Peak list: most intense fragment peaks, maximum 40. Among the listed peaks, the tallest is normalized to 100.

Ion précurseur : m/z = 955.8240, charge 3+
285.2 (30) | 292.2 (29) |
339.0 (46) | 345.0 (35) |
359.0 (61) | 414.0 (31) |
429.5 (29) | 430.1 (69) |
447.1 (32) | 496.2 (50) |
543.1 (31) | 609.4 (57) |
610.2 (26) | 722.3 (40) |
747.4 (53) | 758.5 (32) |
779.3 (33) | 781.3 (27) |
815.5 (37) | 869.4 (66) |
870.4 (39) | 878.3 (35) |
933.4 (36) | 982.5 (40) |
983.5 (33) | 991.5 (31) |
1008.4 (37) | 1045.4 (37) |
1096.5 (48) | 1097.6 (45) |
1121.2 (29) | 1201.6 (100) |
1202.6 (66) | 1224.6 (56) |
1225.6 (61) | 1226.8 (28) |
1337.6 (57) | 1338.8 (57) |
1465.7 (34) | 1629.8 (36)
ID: QSC(cam)ALYQTLGDYKLQNLFLIGYTR
Certainty: 90%
Alternative assignments: -
Mods: carbamidomethylation on C3 | Cleavages seen: 11 of 23 | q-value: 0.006 | Precursor neutral mass: 2864.450 Da
Fragment annotation:
285.2 (30) "unknown" | 292.2 (29) "unknown" |
339.0 (46) "unknown" | 345.0 (35) "unknown" |
359.0 (61) "b3-NH3" | 414.0 (31) "unknown" |
429.5 (29) "unknown" | 430.1 (69) "b4-NH3" |
447.1 (32) "b4" | 496.2 (50) "y4" |
543.1 (31) "b5-NH3" | 609.4 (57) "y5" |
610.2 (26) "y5 isotope" | 722.3 (40) "y6" |
747.4 (53) "unknown" | 758.5 (32) "unknown" |
779.3 (33) "unknown" | 781.3 (27) "unknown" |
815.5 (37) "unknown" | 869.4 (66) "y7" |
870.4 (39) "y7 isotope" | 878.3 (35) "unknown" |
933.4 (36) "b16-H2O^2+" | 982.5 (40) "y8" |
983.5 (33) "unknown" | 991.5 (31) "unknown" |
1008.4 (37) "y17^2+" | 1045.4 (37) "unknown" |
1096.5 (48) "y9" | 1097.6 (45) "unknown" |
1121.2 (29) "unknown" | 1201.6 (100) "unknown" |
1202.6 (66) "unknown" | 1224.6 (56) "y10" |
1225.6 (61) "unknown" | 1226.8 (28) "unknown" |
1337.6 (57) "y11" | 1338.8 (57) "y11 isotope" |
1465.7 (34) "y12" | 1629.8 (36) "unknown"

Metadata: The proteins were cleaved with trypsin. Which fragmentation method? HCD. Expect fragment mass errors of up to 0.5 m/z.